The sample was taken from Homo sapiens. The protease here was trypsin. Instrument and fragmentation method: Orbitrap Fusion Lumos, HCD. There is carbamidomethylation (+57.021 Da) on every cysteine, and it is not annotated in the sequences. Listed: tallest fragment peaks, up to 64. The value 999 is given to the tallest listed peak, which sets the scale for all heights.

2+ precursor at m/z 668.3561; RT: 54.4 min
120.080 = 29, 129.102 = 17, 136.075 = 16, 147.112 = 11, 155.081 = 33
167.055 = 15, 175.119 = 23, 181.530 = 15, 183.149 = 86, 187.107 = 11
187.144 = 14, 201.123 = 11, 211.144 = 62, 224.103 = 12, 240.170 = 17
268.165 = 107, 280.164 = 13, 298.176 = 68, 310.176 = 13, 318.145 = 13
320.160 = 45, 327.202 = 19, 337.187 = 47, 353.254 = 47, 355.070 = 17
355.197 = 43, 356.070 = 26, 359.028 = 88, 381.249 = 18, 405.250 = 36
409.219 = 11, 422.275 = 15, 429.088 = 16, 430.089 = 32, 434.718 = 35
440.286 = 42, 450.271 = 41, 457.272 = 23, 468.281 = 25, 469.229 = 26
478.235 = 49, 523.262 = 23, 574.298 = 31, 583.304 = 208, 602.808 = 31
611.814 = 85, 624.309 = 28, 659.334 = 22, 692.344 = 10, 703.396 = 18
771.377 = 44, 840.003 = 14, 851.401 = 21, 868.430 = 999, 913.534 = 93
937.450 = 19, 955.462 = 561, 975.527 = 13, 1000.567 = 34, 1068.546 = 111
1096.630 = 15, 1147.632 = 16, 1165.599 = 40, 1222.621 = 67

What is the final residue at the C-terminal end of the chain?
R, that is, arginine.

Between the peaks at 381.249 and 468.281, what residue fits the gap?
The residue matching the gap of 87.032 is serine (S), residue mass 87.032.

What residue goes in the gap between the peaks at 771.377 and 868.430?
A difference of 97.053 is observed; it matches proline (P), residue mass 97.053.

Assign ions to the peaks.
120.080: Imm-F; 136.075: Imm-Y; 155.081: int(GP); 175.119: y1; 183.149: int(PL-CO); 201.123: int(LS); 211.144: int(PL); 240.170: a3; 268.165: b3; 280.164: int(PLS-H2O); 298.176: int(PLS); 353.254: a4; 355.197: int(GPLS); 381.249: b4; 409.219: y3; 434.718: y7^2; 440.286: a5; 450.271: b5-H2O; 468.281: b5; 469.229: y8-H2O^2; 478.235: y8^2; 523.262: y4; 574.298: y10-H2O^2; 583.304: y10^2; 602.808: y11-H2O^2; 611.814: y11^2; 624.309: y5; 771.377: y6; 851.401: y7-NH3; 868.430: y7; 937.450: y8-H2O; 955.462: y8; 1068.546: y9; 1165.599: y10; 1222.621: y11

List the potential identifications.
{"IGPLSPFTNAYR": "near certain"}

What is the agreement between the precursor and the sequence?
The calculated m/z equals 668.3564; accordingly, the error equals -0.5 ppm.

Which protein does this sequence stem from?
Transcription initiation protein SPT3 homolog (SUPT3H, O75486), residues 297 to 308.

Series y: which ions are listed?
y1, y3, y4, y5, y6, y7, y8, y9, y10 and y11.

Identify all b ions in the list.
b3, b4 and b5.